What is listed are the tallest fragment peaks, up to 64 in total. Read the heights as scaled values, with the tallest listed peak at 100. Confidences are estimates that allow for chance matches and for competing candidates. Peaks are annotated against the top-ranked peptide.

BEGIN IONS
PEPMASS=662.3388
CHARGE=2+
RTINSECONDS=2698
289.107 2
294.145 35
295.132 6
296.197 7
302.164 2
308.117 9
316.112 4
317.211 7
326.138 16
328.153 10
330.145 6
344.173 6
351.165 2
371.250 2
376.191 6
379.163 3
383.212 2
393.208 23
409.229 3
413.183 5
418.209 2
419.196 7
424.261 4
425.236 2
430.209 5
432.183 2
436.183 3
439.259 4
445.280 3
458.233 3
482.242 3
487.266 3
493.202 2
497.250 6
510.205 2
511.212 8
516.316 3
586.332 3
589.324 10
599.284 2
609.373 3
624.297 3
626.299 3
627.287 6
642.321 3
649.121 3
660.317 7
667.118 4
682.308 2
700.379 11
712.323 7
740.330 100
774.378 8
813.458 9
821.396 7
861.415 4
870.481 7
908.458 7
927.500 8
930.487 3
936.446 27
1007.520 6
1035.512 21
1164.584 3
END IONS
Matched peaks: y3 +GSY 326.138, y6 +GGA 511.212, y7 +I 624.297, b5 487.266, b6 +V 586.332, b7 +N 700.379, b8 +I 813.458, b9 +G 870.481, b10 +G 927.500, y4-H2O 379.163, y5-H2O 436.183, y6-H2O 493.202
Interpretation: FGPKGVNIGGAGSY
ID confidence: 99%
Modified residues: none
Molecular formula: C60H90N16O18
Error: +0.9 ppm
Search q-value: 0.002
Source protein: Cysteine-rich protein 2 (Cadr_000006560, A0A5N4E0V9)
Protein's organism: Camelus dromedarius
Measured neutral mass: 1322.663 Da
Order not fixed by the main ion series: F1-G5, G12-Y14

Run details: Species sampled: Camelus dromedarius. Sample conditions: run type: fraction series; material: supraoptic nucleus; setting: winter; extract: aqueous 2,5-dihydroxybenzoic acid extract, C18 HPLC fraction. Enzyme field: none; sample not digested. Spectra were acquired on impact HD.